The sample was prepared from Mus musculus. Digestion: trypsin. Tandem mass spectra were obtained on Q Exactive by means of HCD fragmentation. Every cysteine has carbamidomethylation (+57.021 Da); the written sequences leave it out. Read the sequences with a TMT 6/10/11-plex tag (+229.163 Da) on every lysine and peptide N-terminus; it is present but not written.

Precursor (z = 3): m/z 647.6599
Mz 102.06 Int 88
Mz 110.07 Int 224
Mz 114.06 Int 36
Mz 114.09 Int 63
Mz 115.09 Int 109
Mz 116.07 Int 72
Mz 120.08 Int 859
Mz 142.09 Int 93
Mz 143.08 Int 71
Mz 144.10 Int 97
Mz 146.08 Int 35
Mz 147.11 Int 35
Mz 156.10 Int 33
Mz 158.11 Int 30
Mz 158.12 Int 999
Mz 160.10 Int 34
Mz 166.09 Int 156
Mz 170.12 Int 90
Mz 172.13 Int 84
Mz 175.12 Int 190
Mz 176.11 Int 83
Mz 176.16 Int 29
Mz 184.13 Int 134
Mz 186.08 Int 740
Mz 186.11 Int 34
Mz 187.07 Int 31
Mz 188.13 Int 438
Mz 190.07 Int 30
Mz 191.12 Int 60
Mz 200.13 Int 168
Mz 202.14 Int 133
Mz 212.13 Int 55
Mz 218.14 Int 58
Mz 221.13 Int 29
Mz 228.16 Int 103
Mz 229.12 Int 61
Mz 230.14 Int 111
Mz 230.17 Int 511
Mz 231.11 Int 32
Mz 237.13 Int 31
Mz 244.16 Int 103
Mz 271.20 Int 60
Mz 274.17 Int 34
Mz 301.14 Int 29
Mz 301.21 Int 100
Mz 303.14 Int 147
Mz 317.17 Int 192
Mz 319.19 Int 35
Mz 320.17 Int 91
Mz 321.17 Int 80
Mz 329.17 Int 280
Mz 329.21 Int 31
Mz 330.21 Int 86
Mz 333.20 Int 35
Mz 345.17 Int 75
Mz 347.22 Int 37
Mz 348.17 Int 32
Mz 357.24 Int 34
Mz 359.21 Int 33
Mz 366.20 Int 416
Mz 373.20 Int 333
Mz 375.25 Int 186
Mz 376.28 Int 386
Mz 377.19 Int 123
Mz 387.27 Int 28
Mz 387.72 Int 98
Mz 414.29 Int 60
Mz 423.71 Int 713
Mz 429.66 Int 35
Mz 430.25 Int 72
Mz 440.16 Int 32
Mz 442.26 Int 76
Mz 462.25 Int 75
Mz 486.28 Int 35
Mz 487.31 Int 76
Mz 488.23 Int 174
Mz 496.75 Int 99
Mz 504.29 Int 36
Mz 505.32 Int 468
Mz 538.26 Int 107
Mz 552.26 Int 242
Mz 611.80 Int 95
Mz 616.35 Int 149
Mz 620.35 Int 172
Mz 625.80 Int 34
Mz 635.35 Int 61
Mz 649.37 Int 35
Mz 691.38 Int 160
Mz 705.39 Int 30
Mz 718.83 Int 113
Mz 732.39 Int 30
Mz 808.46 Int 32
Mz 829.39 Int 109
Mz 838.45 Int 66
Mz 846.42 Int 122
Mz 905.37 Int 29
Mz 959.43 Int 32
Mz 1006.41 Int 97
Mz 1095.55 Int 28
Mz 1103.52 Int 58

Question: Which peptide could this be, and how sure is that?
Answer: ERTDDEQFADEK (0.99)

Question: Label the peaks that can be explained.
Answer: 376.28 y1, 505.32 y2, 620.35 y3, 691.38 y4, 838.45 y5, 1095.55 y7, 359.21 b1, 366.20 b4^2, 846.42 b5, 423.71 b5^2, 488.23 b6^2, 1103.52 b7, 552.26 b7^2, 625.80 b8^2, 718.83 b10^2, 487.31 y2-H2O, 244.16 y2-H2O^2, 829.39 b5-NH3, 102.06 immonium E, 120.08 immonium F, 230.17 intact tag

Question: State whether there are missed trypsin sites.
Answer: 1 left uncut: after R2.

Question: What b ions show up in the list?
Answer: b1, b4, b5, b6, b7, b8 and b10.